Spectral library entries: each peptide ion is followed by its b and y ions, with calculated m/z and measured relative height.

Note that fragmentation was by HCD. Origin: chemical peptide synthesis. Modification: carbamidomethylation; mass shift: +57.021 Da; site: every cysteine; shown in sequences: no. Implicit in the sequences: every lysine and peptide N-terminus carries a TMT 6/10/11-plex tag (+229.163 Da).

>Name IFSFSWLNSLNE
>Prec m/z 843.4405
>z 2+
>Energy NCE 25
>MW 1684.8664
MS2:
262.103;830 (y2)
343.254;123 (b1)
375.187;123 (y3)
462.219;123 (y4)
577.355;108 (b3)
689.346;77 (y6)
724.423;292 (b4)
811.455;522 (b5)
997.534;768 (b6)
1110.619;999 (b7)
1224.661;461 (b8)
1311.693;430 (b9)
1424.778;461 (b10)
END

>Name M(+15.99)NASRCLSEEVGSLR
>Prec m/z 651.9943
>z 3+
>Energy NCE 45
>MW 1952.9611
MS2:
175.119;999 (y1)
288.203;90 (y2)
375.235;70 (y3)
377.206;20 (b1)
432.257;250 (y4)
491.249;60 (b2)
531.325;420 (y5)
562.286;30 (b3)
583.286;20 (b8²⁺)
647.808;30 (b9²⁺)
653.333;170 (y11²⁺)
660.367;290 (y6)
696.849;20 (y12²⁺)
712.329;30 (b10²⁺)
732.367;40 (y13²⁺)
789.410;370 (y7)
876.442;539 (y8)
989.526;240 (y9)
1149.557;250 (y10)
END

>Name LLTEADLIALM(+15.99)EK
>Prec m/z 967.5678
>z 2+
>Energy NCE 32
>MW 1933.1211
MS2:
343.254;879 (b1)
376.276;569 (y1)
456.338;719 (b2)
505.318;320 (y2)
557.386;360 (b3)
652.354;220 (y3)
686.429;519 (b4)
757.466;290 (b5)
765.438;200 (y4)
836.475;410 (y5)
872.493;999 (b6)
949.559;180 (y6)
985.577;589 (b7)
1062.643;240 (y7)
1098.661;569 (b8)
1169.698;380 (b9)
1177.670;110 (y8)
1248.707;140 (y9)
1282.782;210 (b10)
1377.750;80 (y10)
1429.817;40 (b11)
1478.797;140 (y11)
1558.860;40 (b12)
1591.881;110 (y12)
END

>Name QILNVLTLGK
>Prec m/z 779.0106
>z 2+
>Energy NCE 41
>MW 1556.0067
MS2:
358.229;999 (b1)
376.276;210 (y1)
433.297;390 (y2)
471.313;539 (b2)
546.381;250 (y3)
584.397;300 (b3)
647.429;320 (y4)
698.440;639 (b4)
760.513;280 (y5)
797.508;320 (b5)
859.581;90 (y6)
910.592;170 (b6)
973.624;130 (y7)
1011.640;90 (b7)
1086.708;100 (y8)
1124.724;20 (b8)
1199.792;60 (y9)
END